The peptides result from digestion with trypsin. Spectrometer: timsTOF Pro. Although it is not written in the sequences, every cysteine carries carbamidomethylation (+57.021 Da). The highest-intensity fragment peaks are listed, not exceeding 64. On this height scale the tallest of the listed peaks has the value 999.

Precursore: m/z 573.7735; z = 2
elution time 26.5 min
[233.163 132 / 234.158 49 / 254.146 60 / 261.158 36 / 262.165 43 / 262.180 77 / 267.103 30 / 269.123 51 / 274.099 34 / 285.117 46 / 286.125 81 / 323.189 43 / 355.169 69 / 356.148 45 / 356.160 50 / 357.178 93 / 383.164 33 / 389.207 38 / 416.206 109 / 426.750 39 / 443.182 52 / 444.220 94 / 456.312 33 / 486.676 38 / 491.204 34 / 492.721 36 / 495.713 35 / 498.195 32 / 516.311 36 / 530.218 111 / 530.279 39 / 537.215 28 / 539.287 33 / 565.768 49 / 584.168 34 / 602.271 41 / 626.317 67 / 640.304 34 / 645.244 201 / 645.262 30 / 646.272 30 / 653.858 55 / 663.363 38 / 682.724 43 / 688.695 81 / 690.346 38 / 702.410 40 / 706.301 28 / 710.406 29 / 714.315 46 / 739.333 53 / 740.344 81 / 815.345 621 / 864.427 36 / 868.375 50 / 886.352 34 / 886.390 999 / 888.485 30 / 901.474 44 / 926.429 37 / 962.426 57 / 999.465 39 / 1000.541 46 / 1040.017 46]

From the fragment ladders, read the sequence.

The 2+ precursor ion, m/z 573.7735, has neutral mass 1145.532 Da.

y ions: C-terminus first, starting mass water plus a proton (19.018):
y2 285.117: +266.099 = a gap that could be E + H
y3 356.160: +71.043 = A
y4 443.182: +87.022 = S
y5 530.218: +87.036 = S
y6 645.244: +115.026 = D
y8 815.345: +170.101 = a gap that could be A + V, or G + L/I
y9 886.390: +71.045 = A
y10 999.465: +113.075 = L/I
Step from the final y ion to the whole peptide (MH+): 147.07 = F

These steps get as far as FLA[gap 170.101]DSSA[gap 266.099], leaving the gaps open. L = Leu or Ile.

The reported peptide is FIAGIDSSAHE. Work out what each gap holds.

170.101: GI, 170.106 by calculation
266.099: HE, 266.102 by calculation
Total: 1145.535 Da calculated, 1145.532 Da from the precursor.

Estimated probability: 99%
Peak assignments: 886.390 [y9], 815.345 [y8], 645.244 [y6], 233.163 [a2], 530.218 [y5], 443.182 [y4], 356.160 [y3], 868.375 [y9-H2O], 285.117 [y2], 999.465 [y10], 261.158 [b2], 383.164 [int. SSAH], 267.103 [y2-H2O]